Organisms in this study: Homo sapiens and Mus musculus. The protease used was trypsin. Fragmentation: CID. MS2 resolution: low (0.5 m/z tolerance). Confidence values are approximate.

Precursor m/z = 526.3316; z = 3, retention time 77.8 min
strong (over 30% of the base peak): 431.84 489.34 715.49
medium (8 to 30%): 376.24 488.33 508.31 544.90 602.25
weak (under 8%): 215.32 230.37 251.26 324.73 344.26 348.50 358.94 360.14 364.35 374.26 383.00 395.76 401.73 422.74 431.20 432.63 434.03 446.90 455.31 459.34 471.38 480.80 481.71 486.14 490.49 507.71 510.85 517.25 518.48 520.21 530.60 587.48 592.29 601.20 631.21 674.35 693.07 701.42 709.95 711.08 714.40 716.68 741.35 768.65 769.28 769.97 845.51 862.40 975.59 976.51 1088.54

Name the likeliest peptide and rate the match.
(tmt)-RDFVDLIIK(tmt)
Conf.: secure

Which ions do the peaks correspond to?
251.26 (b2++) | 324.73 (b3++) | 374.26 (b4++) | 376.24 (y1) | 422.74 (b5-H2O++) | 431.84 (b5++) | 488.33 (b6++) | 489.34 (y2) | 490.49 (y2 isotope) | 544.90 (b7++) | 592.29 (b8-H2O++) | 602.25 (y3) | 715.49 (y4) | 716.68 (y4 isotope) | 862.40 (b5) | 975.59 (b6) | 976.51 (b6 isotope)

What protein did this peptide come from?
Serine/threonine-protein phosphatase 6 regulatory subunit 3 (Ppp6r3, Q922D4, Mus musculus), residues 147 to 155.

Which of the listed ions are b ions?
b2, b3, b4, b5, b6 and b7.